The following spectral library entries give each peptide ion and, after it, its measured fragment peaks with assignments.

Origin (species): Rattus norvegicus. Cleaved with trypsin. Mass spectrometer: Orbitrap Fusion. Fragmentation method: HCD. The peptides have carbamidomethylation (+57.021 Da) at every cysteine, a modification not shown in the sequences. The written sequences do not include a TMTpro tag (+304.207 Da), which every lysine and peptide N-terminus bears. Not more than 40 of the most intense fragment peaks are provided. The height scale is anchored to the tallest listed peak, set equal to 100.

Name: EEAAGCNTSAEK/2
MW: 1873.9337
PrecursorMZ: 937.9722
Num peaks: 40
174.153 9
212.376 16
212.385 63
212.393 10
212.400 11
212.407 13
212.414 28
212.419 47
212.424 32
212.430 10
230.170 44
232.177 18
248.194 11
305.214 41 cleaved tag
348.256 28
388.288 18
406.262 30 a1
434.256 79 b1
451.319 82 y1
535.303 25 a2
563.299 100 b2
580.363 30 y2
606.341 13 a3
634.336 77 b3
651.399 27 y3
705.373 51 b4
738.430 28 y4
762.393 19 b5
839.477 17 y5
840.473 23
894.431 11 a6
922.423 10 b6
1036.466 18 b7
1170.575 24 y8
1424.623 16 b11
1701.794 15
1714.797 19
1715.804 24
1719.813 18
1720.822 26
Confidence in the match: secure

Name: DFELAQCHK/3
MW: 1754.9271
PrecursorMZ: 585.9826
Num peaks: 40
120.081 14 imm. F
136.076 4
156.077 7
175.119 11
200.103 5 int AQ
212.585 27
228.929 4
230.170 14
232.177 5
233.180 6
246.939 5
253.075 5
272.171 4
277.118 5 int FE
294.693 17 y2^2+
298.097 8 int CH
301.557 4
305.214 30 cleaved tag
323.225 15
374.708 5 y3^2+
388.288 18
420.241 36 b1
428.779 5
430.224 5 y4-NH3^2+
450.317 5
451.319 86 y1
461.304 4
564.404 4
567.310 21 b2
570.367 4 y2-H2O
588.378 27 y2
668.357 13 a3
695.349 4
696.352 100 b3
748.408 11 y3
781.441 9 a4
809.436 43 b4
859.442 4 y4-NH3
880.474 21 b5
1008.530 6 b6
Confidence in the match: secure

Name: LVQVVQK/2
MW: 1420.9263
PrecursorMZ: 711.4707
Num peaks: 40
120.081 4
136.076 3
175.119 4
175.156 6
228.134 12 int VQ
230.170 38
233.180 8
248.194 5
304.230 3
305.214 47 cleaved tag
322.241 6
323.225 7
327.202 11 int VQV
333.189 3
388.288 11
390.303 48 a1
418.298 100 b1
419.257 4
451.320 53 y1
489.372 9 a2
517.367 51 b2
534.393 7
561.368 8 y2-H2O
562.351 17 y2-NH3
579.378 30 y2
617.430 5 a3
645.425 73 b3
678.447 34 y3
716.499 11 a4
744.493 44 b4
777.515 15 y4
843.562 23 b5
888.548 7 y5-NH3
905.574 8 y5
971.621 8 b6
1004.642 10 y6
1261.791 3
1263.806 8
1264.809 14
1265.808 19
Confidence in the match: secure

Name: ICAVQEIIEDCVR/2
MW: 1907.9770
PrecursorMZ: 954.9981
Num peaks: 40
120.081 27
136.076 13
144.065 25
158.092 16 y1-NH3
173.092 13
175.119 51 y1
190.108 20
210.149 18
230.170 24
232.111 12
233.180 12
258.108 15 int QE
270.170 11
284.124 14
288.180 12
305.214 58 cleaved tag
323.225 9
353.145 12
376.251 12
376.287 10
390.303 43 a1
404.283 8
418.298 56 b1
434.218 100 y3
451.320 39
487.320 9
549.245 25 y4
578.329 26 b2
590.346 11
649.365 23 b3
748.434 21 b4
905.458 11
1005.532 13 b6
1006.538 14 b6 isotope
1332.660 9
1492.693 17
1749.849 38
1752.845 12
1753.861 21
1754.867 36
Confidence in the match: secure

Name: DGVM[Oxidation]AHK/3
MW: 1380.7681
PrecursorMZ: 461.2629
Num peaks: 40
120.081 8
150.951 9
156.077 13
158.092 13
169.142 7
175.119 33
209.103 8 int AH
212.934 18
229.129 8
230.170 28
233.180 9
242.945 14
294.693 19 y2^2+
305.214 36 cleaved tag
318.123 11
321.930 26
322.241 12
323.224 32
340.855 9
348.256 9
376.251 12
388.287 16
420.241 36 b1
429.279 15
451.319 100 y1
477.262 47 b2
489.335 13
548.336 39 a3
576.330 60 b3
588.378 17 y2
588.403 8
659.368 31 b4-CH4SO
659.414 10 y3
663.335 8
699.425 10
723.364 10 b4
730.404 18 b5-CH4SO
762.410 8
764.420 20
765.422 25
Confidence in the match: secure

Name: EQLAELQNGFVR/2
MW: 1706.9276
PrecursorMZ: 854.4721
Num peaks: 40
120.081 23 imm. F
142.097 13
157.108 12 y1-H2O
158.092 16 y1-NH3
175.119 76 y1
230.170 31
233.180 19
257.161 13 y2-NH3
305.214 35 cleaved tag
319.140 17 int NGF
323.225 20
388.287 11
406.262 32 a1
409.229 23
434.256 75 b1
451.319 31
478.277 22 y4
562.315 54 b2
575.292 21 y5-NH3
592.321 13 y5
647.404 15 a3
675.399 47 b3
720.380 12 y6
746.436 33 b4
833.462 71 y7
875.479 54 b5
962.503 14 y8
988.562 13 b6
1033.543 32 y9
1146.623 24 y10
1257.658 13 y11-NH3
1274.682 35 y11
1529.770 25
1530.770 31
1534.796 17
1535.794 28
1546.798 38
1547.797 100
1550.803 35
1552.813 95
Confidence in the match: secure